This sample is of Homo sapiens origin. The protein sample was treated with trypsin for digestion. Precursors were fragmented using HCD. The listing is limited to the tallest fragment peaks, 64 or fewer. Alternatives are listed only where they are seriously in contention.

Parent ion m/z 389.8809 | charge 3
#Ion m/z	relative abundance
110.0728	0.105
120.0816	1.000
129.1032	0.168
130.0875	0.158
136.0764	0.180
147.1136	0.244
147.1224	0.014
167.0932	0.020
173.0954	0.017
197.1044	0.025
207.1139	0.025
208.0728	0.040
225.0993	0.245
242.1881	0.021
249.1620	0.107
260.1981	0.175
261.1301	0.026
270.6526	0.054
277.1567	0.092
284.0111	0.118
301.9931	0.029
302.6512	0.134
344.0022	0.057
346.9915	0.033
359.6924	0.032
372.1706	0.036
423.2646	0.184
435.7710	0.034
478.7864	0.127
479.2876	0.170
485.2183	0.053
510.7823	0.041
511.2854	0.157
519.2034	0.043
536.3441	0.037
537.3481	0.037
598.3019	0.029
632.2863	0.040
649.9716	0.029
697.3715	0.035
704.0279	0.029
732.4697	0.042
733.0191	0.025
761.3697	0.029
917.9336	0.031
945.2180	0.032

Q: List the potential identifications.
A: FSHM(ox)LLYLK, almost certain

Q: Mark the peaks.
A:
110.0728: imm. H
120.0816: imm. F
129.1032: y_1-18
130.0875: y_1-17
136.0764: imm. Y
147.1136: y_1
197.1044: internal-SH-28
207.1139: a_2
225.0993: internal-SH
242.1881: y_2-18
249.1620: internal-LY-28
260.1981: y_2
261.1301: internal-M(ox)L
277.1567: internal-LY
372.1706: b_3
423.2646: y_3
478.7864: y_8-64^2
485.2183: internal-SHM(ox)L
510.7823: y_8^2
519.2034: b_4
536.3441: y_4
632.2863: b_5
732.4697: y_6-64